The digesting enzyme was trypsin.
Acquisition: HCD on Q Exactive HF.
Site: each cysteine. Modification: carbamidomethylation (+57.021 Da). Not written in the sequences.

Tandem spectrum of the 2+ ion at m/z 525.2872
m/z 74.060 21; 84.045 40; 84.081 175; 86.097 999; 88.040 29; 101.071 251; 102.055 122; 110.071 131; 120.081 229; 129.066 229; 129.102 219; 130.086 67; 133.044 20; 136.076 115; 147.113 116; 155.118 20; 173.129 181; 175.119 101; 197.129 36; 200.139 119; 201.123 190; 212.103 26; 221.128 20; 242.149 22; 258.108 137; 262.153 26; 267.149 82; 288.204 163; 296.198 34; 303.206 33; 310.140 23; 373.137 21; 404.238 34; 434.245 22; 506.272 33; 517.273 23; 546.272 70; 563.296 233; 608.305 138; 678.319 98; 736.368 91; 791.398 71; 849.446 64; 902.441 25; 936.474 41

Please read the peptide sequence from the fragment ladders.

Since the precursor at m/z 525.2872 has charge 2+, its neutral mass is 1048.560 Da.

y series from the C-terminal end, starting value H2O + H+ (19.018):
y1 147.113: +128.095 = K
y? 303.206: +156.093 = possibly R, or G + V (order not shown)
y? 434.245: +131.039 = M
y? 608.305: +174.060 = perhaps S + S
y? 736.368: +128.063 = Q
y? 849.446: +113.078 = L/I
y? 936.474: +87.028 = S
Mass difference, last y ion to MH+: 113.09 = L/I

Reading, N- to C-terminus: LSLQ<174.060>M<156.093>K (unresolved stretches are given as masses). L is written for L/I.

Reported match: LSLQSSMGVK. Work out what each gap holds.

- SS: calculated 174.064, observed 174.060
- GV: calculated 156.090, observed 156.093
Peptide mass: 1048.559 Da (calculated).

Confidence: confident
Interpreted peaks: imm. Q-NH3 at 84.045, imm. K-NH3 at 84.081, imm. L/I at 86.097, imm. Q at 101.071, y1-H2O at 129.102, y1-NH3 at 130.086, y1 at 147.113, a2 at 173.129, b2 at 201.123, internal LQ at 242.149, b3-H2O at 296.198, y3 at 303.206, y4 at 434.245, y6 at 608.305, y7 at 736.368, y8 at 849.446, y9 at 936.474
Probably co-isolated: GAELDGPFSR [z=2] - b2 at 129.066, y1 at 175.119, b3 at 258.108, y2 at 262.153, y4 at 506.272, y5 at 563.296, y6 at 678.319